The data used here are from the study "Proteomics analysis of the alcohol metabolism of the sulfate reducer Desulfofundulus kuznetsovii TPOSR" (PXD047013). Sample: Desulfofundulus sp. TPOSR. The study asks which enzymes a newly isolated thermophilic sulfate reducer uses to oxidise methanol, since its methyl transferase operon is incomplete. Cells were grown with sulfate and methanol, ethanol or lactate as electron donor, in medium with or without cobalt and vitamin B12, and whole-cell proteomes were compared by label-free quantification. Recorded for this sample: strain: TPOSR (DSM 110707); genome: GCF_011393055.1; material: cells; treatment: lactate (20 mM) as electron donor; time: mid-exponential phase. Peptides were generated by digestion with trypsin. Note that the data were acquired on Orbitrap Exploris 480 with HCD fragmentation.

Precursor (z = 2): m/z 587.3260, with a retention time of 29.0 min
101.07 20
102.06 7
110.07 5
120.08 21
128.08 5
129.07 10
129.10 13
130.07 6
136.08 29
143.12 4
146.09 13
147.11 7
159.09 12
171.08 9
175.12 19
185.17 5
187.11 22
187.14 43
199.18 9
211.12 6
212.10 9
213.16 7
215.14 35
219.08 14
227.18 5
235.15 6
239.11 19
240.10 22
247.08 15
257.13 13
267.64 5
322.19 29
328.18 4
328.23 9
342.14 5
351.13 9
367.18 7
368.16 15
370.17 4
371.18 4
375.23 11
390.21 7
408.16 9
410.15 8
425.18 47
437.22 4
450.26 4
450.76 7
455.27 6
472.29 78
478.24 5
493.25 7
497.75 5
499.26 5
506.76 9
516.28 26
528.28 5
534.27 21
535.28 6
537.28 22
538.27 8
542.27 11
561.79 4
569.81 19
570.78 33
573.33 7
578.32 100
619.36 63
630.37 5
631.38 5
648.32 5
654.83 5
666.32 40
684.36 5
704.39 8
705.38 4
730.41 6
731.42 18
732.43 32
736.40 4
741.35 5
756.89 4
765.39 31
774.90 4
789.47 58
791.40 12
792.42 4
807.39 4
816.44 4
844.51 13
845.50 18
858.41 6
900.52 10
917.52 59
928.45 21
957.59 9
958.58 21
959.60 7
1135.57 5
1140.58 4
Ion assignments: 175.12 y1+ | 375.23 y3+ | 472.29 y4+ | 619.36 y5+ | 789.47 y7+ | 917.52 y8+ | 257.13 b2+ | 455.27 y4-NH3+ | 450.26 y8-H2O++ | 239.11 b2-H2O+ | 240.10 b2-NH3+ | 367.18 b3-H2O+ | 368.16 b3-NH3+ | 425.18 b4-NH3+ | 537.28 b5-H2O+ | 684.36 b6-H2O+ | 101.07 a1+ | 578.32 parent-H2O++ | 120.08 immonium F
Candidate: QQQGLFPSIR [high, 99%]
Mods: none
Theoretical neutral mass: 1172.6302 Da
Explained intensity: 40%
Backbone bonds with an ion: 6 of 9
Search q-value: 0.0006
Neutral mass: 1172.637 Da
Probable second peptide in the scan: DMYVEFGGTR, 2+, precursor 587.77. Ions: 247.08 b2+ | 390.21 y4+ | 666.32 y6+ | 765.39 y7+ | 928.45 y8+